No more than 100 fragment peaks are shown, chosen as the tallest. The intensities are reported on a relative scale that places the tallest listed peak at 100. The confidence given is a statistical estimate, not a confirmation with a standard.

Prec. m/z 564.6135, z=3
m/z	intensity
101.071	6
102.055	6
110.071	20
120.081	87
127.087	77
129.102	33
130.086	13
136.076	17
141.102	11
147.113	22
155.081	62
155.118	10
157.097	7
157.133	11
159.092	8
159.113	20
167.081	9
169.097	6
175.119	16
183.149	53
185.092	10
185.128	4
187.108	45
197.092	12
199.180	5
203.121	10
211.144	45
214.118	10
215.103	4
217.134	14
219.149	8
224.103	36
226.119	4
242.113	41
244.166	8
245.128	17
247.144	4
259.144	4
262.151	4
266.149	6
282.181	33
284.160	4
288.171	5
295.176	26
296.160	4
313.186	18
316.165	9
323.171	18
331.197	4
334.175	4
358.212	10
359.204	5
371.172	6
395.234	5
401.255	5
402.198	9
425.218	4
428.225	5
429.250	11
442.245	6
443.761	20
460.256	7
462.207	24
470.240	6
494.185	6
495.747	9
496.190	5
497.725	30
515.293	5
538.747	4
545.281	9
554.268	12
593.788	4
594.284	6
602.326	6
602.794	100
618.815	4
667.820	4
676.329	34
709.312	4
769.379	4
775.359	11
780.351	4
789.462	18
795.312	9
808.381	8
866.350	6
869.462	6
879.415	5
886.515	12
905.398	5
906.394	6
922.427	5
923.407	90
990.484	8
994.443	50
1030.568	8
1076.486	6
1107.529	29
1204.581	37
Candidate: GPSVFPLAPC[Carbamidomethyl]SRSTSE - 0.80
Precursor neutral mass: 1690.819 Da
Peak annotations: 120.081 = imm(F); 127.087 = a2; 462.207 = y8²⁺; 497.725 = y9²⁺; 554.268 = y10²⁺; 593.788 = y11-H2O²⁺; 594.284 = y11-NH3²⁺; 602.794 = y11²⁺; 667.820 = y12-NH3²⁺; 676.329 = y12²⁺; 769.379 = y14²⁺; 905.398 = y8-H2O; 923.407 = y8; 994.443 = y9; 1107.529 = y10; 1204.581 = y11

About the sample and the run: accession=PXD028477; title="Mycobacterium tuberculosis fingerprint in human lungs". The study covers Homo sapiens and Mycobacterium tuberculosis H37Rv. Conditions of this sample: material: exhaled breath condensate; extract: total protein, trypsin digest. Enzymatic digestion was performed using trypsin. Acquired on Q Exactive HF-X.